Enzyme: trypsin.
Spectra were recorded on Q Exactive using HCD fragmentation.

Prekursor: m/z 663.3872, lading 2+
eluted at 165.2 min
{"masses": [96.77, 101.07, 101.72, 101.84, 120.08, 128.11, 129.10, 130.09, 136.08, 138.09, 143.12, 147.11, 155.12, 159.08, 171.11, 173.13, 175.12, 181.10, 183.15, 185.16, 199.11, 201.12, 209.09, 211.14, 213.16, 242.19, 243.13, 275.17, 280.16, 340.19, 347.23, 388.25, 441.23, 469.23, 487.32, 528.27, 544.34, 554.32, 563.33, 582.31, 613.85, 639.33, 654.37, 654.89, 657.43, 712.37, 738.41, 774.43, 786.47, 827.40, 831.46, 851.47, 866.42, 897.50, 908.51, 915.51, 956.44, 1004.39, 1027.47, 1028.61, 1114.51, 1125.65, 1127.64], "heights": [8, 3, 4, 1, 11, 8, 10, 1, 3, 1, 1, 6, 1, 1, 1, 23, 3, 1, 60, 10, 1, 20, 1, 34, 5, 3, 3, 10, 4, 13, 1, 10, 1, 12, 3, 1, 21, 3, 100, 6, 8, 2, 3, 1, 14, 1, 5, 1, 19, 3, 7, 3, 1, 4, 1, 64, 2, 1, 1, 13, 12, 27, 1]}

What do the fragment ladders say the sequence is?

For the precursor at m/z 663.3872 in charge state 2+, the neutral mass is 1324.760 Da.

The y series goes from the C-terminus, and its starting value is water plus a proton (19.018):
y1 147.11: +128.09 = K
y? 275.17: +128.06 = tentatively Q, or A + G, order unknown
y? 388.25: +113.08 = L/I
y? 487.32: +99.07 = V
y? 544.34: +57.02 = G
y? 657.43: +113.09 = L/I
y? 786.47: +129.04 = E
y? 915.51: +129.04 = E
y? 1028.61: +113.10 = L/I
y? 1125.65: +97.04 = P
Gap from the last y ion to MH+: 200.12 = tentatively L/I + S, or T + V, order unknown

Together the steps give [gap 200.12]PLEELGVL[gap 128.06]K, with each open stretch written as its mass. Any L could be I.

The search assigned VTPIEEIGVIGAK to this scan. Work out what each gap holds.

Gap 200.12 -> VT (200.116)
Gap 128.06 -> GA (128.059)
The peptide's calculated mass is 1324.760 Da.

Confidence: firm
Fragment ions: [(129.10, "y1-H2O"), (130.09, "y1-NH3"), (143.12, "int(IG-CO)"), (147.11, "y1"), (171.11, "int(IG)"), (173.13, "a2"), (181.10, "int(TP-H2O)"), (183.15, "int(PI-CO)"), (185.16, "int(VI-CO)"), (199.11, "int(TP)"), (201.12, "b2"), (211.14, "int(PI)"), (213.16, "int(VI)"), (243.13, "int(IE)"), (275.17, "y3"), (280.16, "b3-H2O"), (340.19, "int(PIE)"), (388.25, "y4"), (441.23, "int(TPIE)"), (469.23, "int(PIEE)"), (487.32, "y5"), (544.34, "y6"), (554.32, "y11-H2O(2+)"), (563.33, "y11(2+)"), (582.31, "int(PIEEI)"), (613.85, "y12(2+)"), (639.33, "int(PIEEIG)"), (657.43, "y7"), (786.47, "y8"), (897.50, "y9-H2O"), (915.51, "y9"), (1028.61, "y10"), (1125.65, "y11")]